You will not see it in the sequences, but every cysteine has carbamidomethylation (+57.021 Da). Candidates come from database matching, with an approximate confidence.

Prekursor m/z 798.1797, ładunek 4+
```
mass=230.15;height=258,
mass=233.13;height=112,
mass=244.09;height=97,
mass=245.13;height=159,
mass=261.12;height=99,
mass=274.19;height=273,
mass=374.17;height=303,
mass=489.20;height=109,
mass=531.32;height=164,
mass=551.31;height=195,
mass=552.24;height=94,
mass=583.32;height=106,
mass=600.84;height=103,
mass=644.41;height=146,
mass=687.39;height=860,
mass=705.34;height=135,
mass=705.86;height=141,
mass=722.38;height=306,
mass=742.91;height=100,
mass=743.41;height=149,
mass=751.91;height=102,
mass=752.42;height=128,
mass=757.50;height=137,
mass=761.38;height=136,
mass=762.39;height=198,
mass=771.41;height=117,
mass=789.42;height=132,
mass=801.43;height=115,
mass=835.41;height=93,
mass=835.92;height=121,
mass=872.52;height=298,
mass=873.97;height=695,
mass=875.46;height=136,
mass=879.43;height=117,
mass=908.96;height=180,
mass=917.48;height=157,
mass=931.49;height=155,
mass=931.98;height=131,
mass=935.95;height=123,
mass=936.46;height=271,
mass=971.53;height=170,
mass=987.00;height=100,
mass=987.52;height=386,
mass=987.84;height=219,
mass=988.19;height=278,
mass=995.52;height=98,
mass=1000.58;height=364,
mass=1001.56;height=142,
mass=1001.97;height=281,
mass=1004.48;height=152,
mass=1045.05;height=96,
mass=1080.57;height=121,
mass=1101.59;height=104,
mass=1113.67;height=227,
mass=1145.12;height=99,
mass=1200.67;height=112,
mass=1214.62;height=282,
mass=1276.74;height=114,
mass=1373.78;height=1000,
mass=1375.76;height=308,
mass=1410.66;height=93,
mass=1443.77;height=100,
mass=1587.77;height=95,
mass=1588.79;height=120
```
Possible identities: {"KTPLPDHIQAVQDPFEPYLQDIIKEVR": 0.99}
Mods: none | Chemical formula: C146H229N37O43 | Error: +0.8 ppm | Explained intensity: 69% | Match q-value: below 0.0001 | Organism: Ectocarpus siliculosus | Precursor neutral mass: 3188.690 Da
Peak identities:
```
mass=230.15;height=258 b2,
mass=233.13;height=112 PY-CO internal,
mass=244.09;height=97 QD internal,
mass=245.13;height=159 PF internal,
mass=261.12;height=99 PY internal,
mass=274.19;height=273 y2,
mass=374.17;height=303 PFE internal,
mass=489.20;height=109 DPFE internal,
mass=531.32;height=164 y4,
mass=551.31;height=195 b10++,
mass=552.24;height=94 none,
mass=583.32;height=106 none,
mass=600.84;height=103 b11++,
mass=644.41;height=146 y5,
mass=687.39;height=860 y11++,
mass=705.34;height=135 none,
mass=705.86;height=141 none,
mass=722.38;height=306 b13++,
mass=742.91;height=100 y12-H2O++,
mass=743.41;height=149 y12-NH3++,
mass=751.91;height=102 y12++,
mass=752.42;height=128 y12++ 13C,
mass=757.50;height=137 y6,
mass=761.38;height=136 none,
mass=762.39;height=198 b14-NH3++,
mass=771.41;height=117 b7-H2O,
mass=789.42;height=132 b7,
mass=801.43;height=115 none,
mass=835.41;height=93 none,
mass=835.92;height=121 b15-NH3++,
mass=872.52;height=298 y7,
mass=873.97;height=695 y14++,
mass=875.46;height=136 none,
mass=879.43;height=117 none,
mass=908.96;height=180 b16++,
mass=917.48;height=157 y23+++,
mass=931.49;height=155 y15++,
mass=931.98;height=131 none,
mass=935.95;height=123 none,
mass=936.46;height=271 none,
mass=971.53;height=170 none,
mass=987.00;height=100 y16-NH3++,
mass=987.52;height=386 y25+++,
mass=987.84;height=219 none,
mass=988.19;height=278 none,
mass=995.52;height=98 y16++,
mass=1000.58;height=364 y8,
mass=1001.56;height=142 none,
mass=1001.97;height=281 none,
mass=1004.48;height=152 none,
mass=1045.05;height=96 y17++,
mass=1080.57;height=121 y18++,
mass=1101.59;height=104 b10,
mass=1113.67;height=227 y9,
mass=1145.12;height=99 none,
mass=1200.67;height=112 b11,
mass=1214.62;height=282 none,
mass=1276.74;height=114 y10,
mass=1373.78;height=1000 y11,
mass=1375.76;height=308 none,
mass=1410.66;height=93 none,
mass=1443.77;height=100 b13,
mass=1587.77;height=95 none,
mass=1588.79;height=120 none
```

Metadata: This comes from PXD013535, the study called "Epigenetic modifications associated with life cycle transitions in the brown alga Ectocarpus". Sample species: Ectocarpus siliculosus. Sample conditions: strain: Ec32; material: histones from isolated nuclei; extract: acid-extracted histones, SDS-PAGE gel band, protease digest. The digest was prepared with trypsin. The instrument in this experiment was Q Exactive HF-X; ions were fragmented by HCD.